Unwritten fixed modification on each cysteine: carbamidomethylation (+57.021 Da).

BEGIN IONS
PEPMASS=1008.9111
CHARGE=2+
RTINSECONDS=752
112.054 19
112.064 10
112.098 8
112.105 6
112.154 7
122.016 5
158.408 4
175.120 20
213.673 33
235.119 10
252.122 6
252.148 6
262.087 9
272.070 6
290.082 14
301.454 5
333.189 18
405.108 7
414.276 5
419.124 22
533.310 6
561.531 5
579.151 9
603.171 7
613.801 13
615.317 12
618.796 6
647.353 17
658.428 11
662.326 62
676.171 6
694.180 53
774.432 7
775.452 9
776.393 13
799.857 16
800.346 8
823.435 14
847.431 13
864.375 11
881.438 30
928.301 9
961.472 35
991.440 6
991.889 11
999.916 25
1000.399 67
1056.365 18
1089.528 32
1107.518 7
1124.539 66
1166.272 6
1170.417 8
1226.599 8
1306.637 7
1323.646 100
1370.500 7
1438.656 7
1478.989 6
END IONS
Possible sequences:
1. CEECDPHQNAENSISAR (0.99)
Molecular formula: C77H121N27O33S2 | Precursor error: +0.7 ppm | Intensity explained: 66% | Source protein: Phospholipase B-like (plbd2, A2RV19)
Peak assignments:
mz,ion
175.120,y(1)+
333.189,y(3)+
533.310,y(5)+
647.353,y(6)+
776.393,y(7)+
847.431,y(8)+
961.472,y(9)+
1089.528,y(10)+
1226.599,y(11)+
613.801,y(11)++
1323.646,y(12)+
662.326,y(12)++
1438.656,y(13)+
799.857,y(14)++
864.375,y(15)++
290.082,b(2)+
419.124,b(3)+
579.151,b(4)+
694.180,b(5)+
928.301,b(7)+
1056.365,b(8)+
1170.417,b(9)+
1370.500,b(11)+
1306.637,y(12)-NH3+
272.070,b(2)-H2O+
676.171,b(5)-H2O+
262.087,a(2)+
999.916,precursor-H2O++
1000.399,precursor-NH3++
235.119,int PH
405.108,int ECD

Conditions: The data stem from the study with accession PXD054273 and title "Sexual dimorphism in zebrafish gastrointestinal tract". Taxonomy: Danio rerio. Conditions of this sample: material: gastrointestinal tract. For digestion, trypsin was used. MS/MS on Q Exactive HF, fragmentation by HCD.